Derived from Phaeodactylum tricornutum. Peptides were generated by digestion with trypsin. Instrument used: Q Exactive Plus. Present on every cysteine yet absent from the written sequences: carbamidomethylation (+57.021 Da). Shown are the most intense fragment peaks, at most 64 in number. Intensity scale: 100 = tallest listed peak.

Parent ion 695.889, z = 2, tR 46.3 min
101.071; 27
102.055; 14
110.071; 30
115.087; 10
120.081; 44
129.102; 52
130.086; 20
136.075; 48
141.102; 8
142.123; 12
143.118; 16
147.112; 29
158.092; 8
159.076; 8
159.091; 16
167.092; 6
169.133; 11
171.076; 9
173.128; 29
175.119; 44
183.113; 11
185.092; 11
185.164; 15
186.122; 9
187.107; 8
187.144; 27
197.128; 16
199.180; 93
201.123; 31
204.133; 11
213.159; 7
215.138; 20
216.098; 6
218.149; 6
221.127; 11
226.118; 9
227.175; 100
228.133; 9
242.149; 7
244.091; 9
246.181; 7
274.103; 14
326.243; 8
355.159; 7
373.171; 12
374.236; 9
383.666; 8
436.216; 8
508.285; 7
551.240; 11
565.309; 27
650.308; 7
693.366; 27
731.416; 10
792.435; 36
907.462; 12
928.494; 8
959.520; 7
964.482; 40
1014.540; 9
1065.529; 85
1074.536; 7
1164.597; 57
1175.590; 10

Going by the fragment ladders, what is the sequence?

With a charge of 2+, the precursor at m/z 695.889 amounts to 1389.763 Da as a neutral molecule.

Beginning at water plus a proton (19.018), read the y ions from the C-terminus:
y1 175.119: +156.101 = R
y? 508.285: +333.166 = a gap that fits F + W (order open)
y? 565.309: +57.024 = G
y? 693.366: +128.057 = Q
y? 792.435: +99.069 = V
y? 907.462: +115.027 = D
y? 964.482: +57.020 = G
y? 1065.529: +101.047 = T
y? 1164.597: +99.068 = V
Final y -> MH+: 226.17 = perhaps L/I + L/I

b ladder, read from the N-terminal end, beginning with a proton (1.007):
b2 227.175: +226.168 = perhaps L/I + L/I
b3 326.243: +99.068 = V

Partial sequence: <gap 226.168>VTGDVQG<gap 333.166>R.

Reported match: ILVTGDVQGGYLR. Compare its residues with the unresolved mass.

Gap 226.168 -> IL (226.168)
Gap 333.166 -> GYL (333.169)
Calculated mass 1389.762 Da; observed 1389.763 Da.

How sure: very high, 99%
Explained peaks:
  227.175 b2
  199.180 a2
  1065.529 y10
  1164.597 y11
  136.075 immonium Y
  175.119 y1
  964.482 y9
  792.435 y7
  201.123 int. VT
  173.128 int. VT-CO
  693.366 y6
  565.309 y5
  101.071 immonium Q
  185.164 int. LV-CO
  274.103 int. TGD
  907.462 y8
  373.171 int. VTGD
  183.113 int. VT-H2O
  228.133 int. VQ
  159.076 int. TG
  326.243 b3
  158.092 y1-NH3
  213.159 int. LV
  508.285 y4